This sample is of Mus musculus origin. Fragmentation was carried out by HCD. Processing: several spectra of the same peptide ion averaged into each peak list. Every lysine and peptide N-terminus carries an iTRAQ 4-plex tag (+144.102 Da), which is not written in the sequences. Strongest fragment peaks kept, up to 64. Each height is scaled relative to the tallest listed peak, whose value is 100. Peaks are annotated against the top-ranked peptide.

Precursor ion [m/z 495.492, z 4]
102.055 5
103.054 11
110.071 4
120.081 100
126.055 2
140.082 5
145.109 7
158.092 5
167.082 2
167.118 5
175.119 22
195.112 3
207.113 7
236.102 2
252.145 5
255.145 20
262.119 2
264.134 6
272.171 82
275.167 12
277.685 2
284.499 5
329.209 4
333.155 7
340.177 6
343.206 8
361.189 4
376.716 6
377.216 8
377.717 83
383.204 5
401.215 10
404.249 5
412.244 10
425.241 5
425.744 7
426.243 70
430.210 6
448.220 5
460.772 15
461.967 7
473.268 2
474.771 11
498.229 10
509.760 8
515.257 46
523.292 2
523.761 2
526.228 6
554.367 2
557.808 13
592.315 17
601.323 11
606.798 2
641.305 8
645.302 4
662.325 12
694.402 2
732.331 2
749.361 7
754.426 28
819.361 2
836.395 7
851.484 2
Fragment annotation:
- y1 +R, 175.119
- y2 +P, 272.171
- y3 +E, 401.215
- y4 +N, 515.257
- y5 +F, 662.325
- y6 +S, 749.361
- y7 +S, 836.395
- b2 +HK, 554.367
- b2++, 277.685
- b3++ +M, 343.206
- b6++ +S[Phospho]PP, 523.761
- y1-NH3, 158.092
- y2-NH3, 255.145
- y3-H2O, 383.204
- y4-NH3, 498.229
- y5-NH3, 645.302
- y6-NH3, 732.331
- y7-NH3, 819.361
- b4-H3PO4, 754.426
- b4-H3PO4++, 377.717
- b5-H3PO4, 851.484
- b5-H3PO4++, 426.243
- b6-H3PO4++, 474.771
- b7-H3PO4++, 523.292
- b8-H2O++, 606.798
- PP-CO internal, 167.118
- PP internal, 195.112
- FN internal, 262.119
- KM internal, 404.249
- imm. E, 102.055
- imm. H, 110.071
- imm. F, 120.081
- cleaved tag, 145.109
Peptide matches: {"HKMS[Phospho]PPPSSFNEPR": "99%"}
PTMs: phosphorylation on S4; Elemental formula: C78[13C]6H132N23[15N]2O26PS; Matched intensity: 73%; Backbone bonds with an ion: 10 of 13; Protein match: Ribonucleoprotein PTB-binding 1 (Raver1, Q9CW46); Location: 623-636; Taxon: Mus musculus; Residues whose order the peaks leave open: H1-K2, S4-P6